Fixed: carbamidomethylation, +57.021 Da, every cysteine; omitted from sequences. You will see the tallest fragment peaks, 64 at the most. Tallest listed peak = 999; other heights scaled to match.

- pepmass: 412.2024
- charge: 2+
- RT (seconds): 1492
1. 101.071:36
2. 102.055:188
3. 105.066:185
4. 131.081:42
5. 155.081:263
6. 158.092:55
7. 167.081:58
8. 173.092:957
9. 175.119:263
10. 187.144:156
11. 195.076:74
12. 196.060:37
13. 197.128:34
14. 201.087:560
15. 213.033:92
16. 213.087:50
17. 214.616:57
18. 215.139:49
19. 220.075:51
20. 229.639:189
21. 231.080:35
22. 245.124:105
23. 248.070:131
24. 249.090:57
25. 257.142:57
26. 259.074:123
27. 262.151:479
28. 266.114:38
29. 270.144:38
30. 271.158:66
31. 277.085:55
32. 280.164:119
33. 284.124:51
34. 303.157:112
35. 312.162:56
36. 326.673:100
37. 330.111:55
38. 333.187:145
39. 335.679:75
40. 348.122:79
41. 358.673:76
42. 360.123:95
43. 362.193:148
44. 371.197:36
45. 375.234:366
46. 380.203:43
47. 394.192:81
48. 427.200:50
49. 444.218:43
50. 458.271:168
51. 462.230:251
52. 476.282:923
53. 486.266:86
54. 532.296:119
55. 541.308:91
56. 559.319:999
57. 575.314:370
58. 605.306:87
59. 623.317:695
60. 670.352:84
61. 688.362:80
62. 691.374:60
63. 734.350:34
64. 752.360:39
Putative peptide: AEM[+15.9949]TLSR
Confidence in the match: 0.99
Modifications: oxidation on M3 | Calculated monoisotopic mass: 822.3906 Da | Precursor mass error: -0.4 ppm | Share of listed intensity explained: 69% | Source protein: Inactive pancreatic lipase-related protein 1 (Pnliprp1, A0A2B4SNE4) | Species: Stylophora pistillata | Order not shown by the fragments: none
Fragment assignments:
mz,ion
102.055,imm. E
158.092,y1-NH3
173.092,a2
175.119,y1
187.144,int(TL-CO)
197.128,int(TL-H2O)
201.087,b2
215.139,int(TL)
229.639,y4-H2O²⁺
231.080,int(M[+15.9949]T-H2O)
245.124,y2-NH3
249.090,int(M[+15.9949]T)
259.074,int(EM[+15.9949]-H2O)
262.151,y2
277.085,int(EM[+15.9949])
280.164,y5-CH4SO²⁺
284.124,b3-CH4SO
303.157,y5-H2O²⁺
312.162,y5²⁺
330.111,b3-H2O
348.122,b3
375.234,y3
380.203,parent-CH4SO²⁺
458.271,y4-H2O
476.282,y4
559.319,y5-CH4SO
605.306,y5-H2O
623.317,y5
688.362,y6-CH4SO
734.350,y6-H2O
752.360,y6

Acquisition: The proteins underwent trypsin digestion. Spectrometer: Q Exactive HF.